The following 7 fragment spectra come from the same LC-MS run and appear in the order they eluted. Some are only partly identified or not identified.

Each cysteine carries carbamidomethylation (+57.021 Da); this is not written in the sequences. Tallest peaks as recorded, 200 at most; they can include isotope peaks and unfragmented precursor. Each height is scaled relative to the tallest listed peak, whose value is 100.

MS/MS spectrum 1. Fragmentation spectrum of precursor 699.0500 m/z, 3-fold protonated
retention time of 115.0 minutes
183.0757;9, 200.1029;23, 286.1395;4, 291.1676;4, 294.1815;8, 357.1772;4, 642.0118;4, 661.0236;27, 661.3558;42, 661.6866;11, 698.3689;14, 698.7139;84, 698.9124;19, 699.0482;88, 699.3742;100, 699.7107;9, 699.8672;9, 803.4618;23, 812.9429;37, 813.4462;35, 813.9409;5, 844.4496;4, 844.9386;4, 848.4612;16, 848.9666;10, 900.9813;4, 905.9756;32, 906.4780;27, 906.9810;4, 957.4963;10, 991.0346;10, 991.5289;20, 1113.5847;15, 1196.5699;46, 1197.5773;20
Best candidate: IGIDAPKDVQVHREEIFK via the M+1 peak (0.90)
Ion assignments: precursor 3+ iso1 699.0482; precursor 3+ 698.7139; y17 3+ iso1 661.3558; y13 2+ 812.9429; y13 2+ iso1 813.4462; y15 2+ 905.9756; y17 3+ 661.0236; y15 2+ iso1 906.4780; y17 2+ iso1 991.5289; y14 2+ 848.4612; y17 3+ iso2 661.6866; y17 2+ 991.0346; y14 2+ iso1 848.9666; y2 294.1815; y13 2+ iso2 813.9409; int. GIDA 357.1772; b16 2+ 900.9813; y15 2+ iso2 906.9810; y16 3+ 642.0118; b15 2+ 844.4496; int. GID 286.1395

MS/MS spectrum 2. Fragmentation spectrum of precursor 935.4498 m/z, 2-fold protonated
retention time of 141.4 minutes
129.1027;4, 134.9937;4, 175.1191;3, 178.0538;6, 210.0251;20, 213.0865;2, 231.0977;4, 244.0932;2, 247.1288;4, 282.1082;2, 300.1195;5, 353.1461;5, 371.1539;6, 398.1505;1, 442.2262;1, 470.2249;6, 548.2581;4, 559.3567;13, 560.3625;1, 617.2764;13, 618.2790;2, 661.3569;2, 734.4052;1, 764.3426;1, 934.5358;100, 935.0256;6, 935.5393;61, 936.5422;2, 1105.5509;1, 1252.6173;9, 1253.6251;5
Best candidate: TEIKYVQDQFPDSAVE via the M+1 peak (0.90)
Ion assignments: y6 617.2764; b10 1252.6173; int. PDSAV 470.2249; int. PDSA 371.1539; int. PDS 300.1195; b10 iso1 1253.6251; b2 231.0977; y2 247.1288; int. PDS-H2O 282.1082; b2-H2O 213.0865; y6 iso1 618.2790; b9 1105.5509; b6 734.4052; y7 764.3426

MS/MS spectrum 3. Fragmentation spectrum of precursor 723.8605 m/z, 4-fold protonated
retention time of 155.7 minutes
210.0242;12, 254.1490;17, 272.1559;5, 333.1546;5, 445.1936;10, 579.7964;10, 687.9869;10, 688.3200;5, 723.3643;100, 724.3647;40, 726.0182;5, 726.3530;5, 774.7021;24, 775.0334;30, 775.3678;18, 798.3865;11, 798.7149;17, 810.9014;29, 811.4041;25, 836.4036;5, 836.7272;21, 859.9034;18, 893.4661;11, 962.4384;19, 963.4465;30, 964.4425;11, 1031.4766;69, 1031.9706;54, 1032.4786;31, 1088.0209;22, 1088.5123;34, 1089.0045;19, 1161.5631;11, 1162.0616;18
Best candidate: IASLNAFIGCSHPEHVHQGQFLICR via the M+1 peak (0.90)
Ion assignments: y17 2+ 1031.4766; y17 2+ iso1 1031.9706; y17 2+ iso2 1032.4786; y19 3+ iso1 775.0334; y13 2+ 810.9014; y13 2+ iso1 811.4041; y19 3+ 774.7021; y18 2+ 1088.0209; y19 3+ iso2 775.3678; y19 2+ iso1 1162.0616; y20 3+ iso1 798.7149; b3-H2O 254.1490; y7 893.4661; y20 3+ 798.3865; y19 2+ 1161.5631; y9 2+ 579.7964; y17 3+ 687.9869; int. NAF 333.1546; y21 3+ 836.4036; b3 272.1559; y17 3+ iso1 688.3200

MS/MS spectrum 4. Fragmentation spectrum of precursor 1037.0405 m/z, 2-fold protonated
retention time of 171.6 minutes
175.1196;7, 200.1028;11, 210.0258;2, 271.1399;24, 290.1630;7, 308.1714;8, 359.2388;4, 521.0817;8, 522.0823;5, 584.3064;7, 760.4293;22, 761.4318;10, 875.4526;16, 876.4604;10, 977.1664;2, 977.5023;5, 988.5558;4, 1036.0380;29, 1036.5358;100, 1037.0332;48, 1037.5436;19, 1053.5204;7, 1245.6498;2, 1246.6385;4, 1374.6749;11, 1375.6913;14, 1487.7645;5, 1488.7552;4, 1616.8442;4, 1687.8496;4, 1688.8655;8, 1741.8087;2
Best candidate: DAIRQLEAEGLVTYEVHK via the M+2 peak (0.65)
Ion assignments: precursor 2+ iso1 1036.5358; precursor 2+ iso2 1037.0332; precursor 2+ 1036.0380; precursor 2+ iso3 1037.5436; y7 875.4526; y12 1374.6749; y7 iso1 876.4604; b15 1688.8655; b5 584.3064; y13 1487.7645; y8 988.5558; y13 iso1 1488.7552; y11 1245.6498

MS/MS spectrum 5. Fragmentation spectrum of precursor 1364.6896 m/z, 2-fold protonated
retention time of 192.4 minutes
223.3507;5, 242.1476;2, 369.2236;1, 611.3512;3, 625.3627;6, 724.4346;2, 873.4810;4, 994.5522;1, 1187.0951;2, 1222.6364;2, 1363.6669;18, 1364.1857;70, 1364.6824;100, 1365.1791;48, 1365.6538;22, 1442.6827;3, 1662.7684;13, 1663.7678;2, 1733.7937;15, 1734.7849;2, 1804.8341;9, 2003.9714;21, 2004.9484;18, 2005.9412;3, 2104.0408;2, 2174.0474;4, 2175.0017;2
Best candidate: GALIGAAAVGAAAAGYGYYADKQEAELR via the M+1 peak (0.90)
Ion assignments: precursor 2+ iso1 1364.6824; precursor 2+ 1364.1857; precursor 2+ iso2 1365.1791; y19 2003.9714; y15 1733.7937; y14 1662.7684; y16 1804.8341; b8 625.3627; y21 2174.0474; y7 873.4810; y12 1442.6827; b9 724.4346; y14 iso1 1663.7678; y15 iso1 1734.7849; b3 242.1476; y24 2+ 1187.0951; b13 994.5522

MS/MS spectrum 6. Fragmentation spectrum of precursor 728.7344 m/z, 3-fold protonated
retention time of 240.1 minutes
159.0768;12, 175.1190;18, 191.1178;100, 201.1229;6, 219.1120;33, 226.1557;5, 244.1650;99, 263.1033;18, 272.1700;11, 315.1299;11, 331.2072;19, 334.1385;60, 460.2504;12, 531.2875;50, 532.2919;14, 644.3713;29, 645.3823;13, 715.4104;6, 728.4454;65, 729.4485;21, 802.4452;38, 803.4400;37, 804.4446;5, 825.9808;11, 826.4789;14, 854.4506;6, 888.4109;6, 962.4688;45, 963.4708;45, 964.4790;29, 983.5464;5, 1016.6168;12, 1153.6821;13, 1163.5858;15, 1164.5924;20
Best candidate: AFDAQALEAIHGQLFTLLPK via the M+1 peak (0.90)
Ion assignments: a2 191.1178; y2 244.1650; b3 334.1385; b2 219.1120; int. FD 263.1033; y15 2+ iso1 826.4789; y9 1016.6168; int. DAQ 315.1299; y15 2+ 825.9808; y2-H2O 226.1557

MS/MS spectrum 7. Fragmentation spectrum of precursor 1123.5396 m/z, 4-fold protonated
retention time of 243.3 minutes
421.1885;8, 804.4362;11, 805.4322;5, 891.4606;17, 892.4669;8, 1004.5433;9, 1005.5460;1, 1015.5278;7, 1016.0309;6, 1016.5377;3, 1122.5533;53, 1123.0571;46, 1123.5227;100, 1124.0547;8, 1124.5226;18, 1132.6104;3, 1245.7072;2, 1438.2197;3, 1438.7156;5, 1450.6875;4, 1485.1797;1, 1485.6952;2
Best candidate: QM[Oxidation]NTPYATGAQWYMQGPFNADAVPELGYQLQLSPQQIYR (0.25); QM[Oxidation]NTPYATGAQWYMQGPFNADAPPELGYQLQLSPQQIYR via the M+2 peak (0.15); QMNTPYATGAQWYM[Oxidation]QGPFNADAPPELGYQLQLSPQQIYR via the M+2 peak (0.15)
Ion assignments for the first candidate: y7 891.4606; y6 804.4362; y8 1004.5433; y7 iso1 892.4669; y6 iso1 805.4322; y9 1132.6104; y10 1245.7072; y8 iso1 1005.5460

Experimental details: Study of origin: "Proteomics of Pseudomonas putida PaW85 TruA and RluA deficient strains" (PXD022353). Origin (species): Pseudomonas putida KT2440. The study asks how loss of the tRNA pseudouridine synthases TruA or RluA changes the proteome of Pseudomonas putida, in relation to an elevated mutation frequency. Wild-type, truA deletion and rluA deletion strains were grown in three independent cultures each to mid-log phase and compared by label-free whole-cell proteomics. Experimental condition: strain: PaW85 (KT2440 isogenic); material: whole cells; genotype: truA deletion; medium: M9 glucose + casamino acids; time: mid-log phase. Digestion enzyme: trypsin. Run on LTQ Orbitrap XL.